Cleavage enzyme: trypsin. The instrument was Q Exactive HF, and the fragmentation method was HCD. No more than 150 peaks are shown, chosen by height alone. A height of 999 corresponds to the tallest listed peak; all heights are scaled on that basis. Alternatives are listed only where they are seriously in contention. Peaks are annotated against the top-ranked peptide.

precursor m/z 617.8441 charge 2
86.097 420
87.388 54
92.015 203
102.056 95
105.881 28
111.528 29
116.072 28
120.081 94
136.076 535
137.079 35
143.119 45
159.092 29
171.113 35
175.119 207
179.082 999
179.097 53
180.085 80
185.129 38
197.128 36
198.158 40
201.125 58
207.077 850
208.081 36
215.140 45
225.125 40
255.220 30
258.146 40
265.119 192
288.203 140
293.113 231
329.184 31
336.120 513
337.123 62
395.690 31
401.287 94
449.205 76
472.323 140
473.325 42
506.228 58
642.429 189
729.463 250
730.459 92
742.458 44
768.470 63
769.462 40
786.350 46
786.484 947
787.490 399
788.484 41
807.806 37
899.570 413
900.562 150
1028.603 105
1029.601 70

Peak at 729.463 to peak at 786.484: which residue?
The residue mass of glycine (G) is 57.021, which matches the gap of 57.021.

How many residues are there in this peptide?
The peptide is 11 residues long.

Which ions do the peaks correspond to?
y1+ +R (175.119); y2+ +L (288.203); y3+ +I (401.287); y4+ +A (472.323); y6+ +GL (642.429); y7+ +S (729.463); y8+ +G (786.484); y9+ +L (899.570); y10+ +E (1028.603); b1+ +[Carbamyl]-Y (207.077); b2+ +E (336.120); b3+ +L (449.205); b4+ +G (506.228); y8-H2O+ (768.470); y8-NH3+ (769.462); a1+ (179.082); LG-CO internal (143.119); LG internal (171.113); LA internal (185.129); LGS internal (258.146); SGLA internal (329.184); imm. L/I (86.097); imm. E (102.056); imm. Y (136.076); imm. Y M+1 (137.079); a1+ M+1 (180.085); b1+ M+1 (208.081); b2+ M+1 (337.123); y4+ M+1 (473.325); y7+ M+1 (730.459); y8+ M+1 (787.490); y10+ M+1 (1029.601)

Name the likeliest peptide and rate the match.
- [Carbamyl]-YELGSGLAILR (fairly high, 90%)

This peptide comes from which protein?
Basement membrane-specific heparan sulfate proteoglycan core protein (A0A481BCW8), residues 4005 to 4015; it is shared, with other genes numbering 10.

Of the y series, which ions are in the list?
y1, y2, y3, y4, y6, y7, y8, y9 and y10.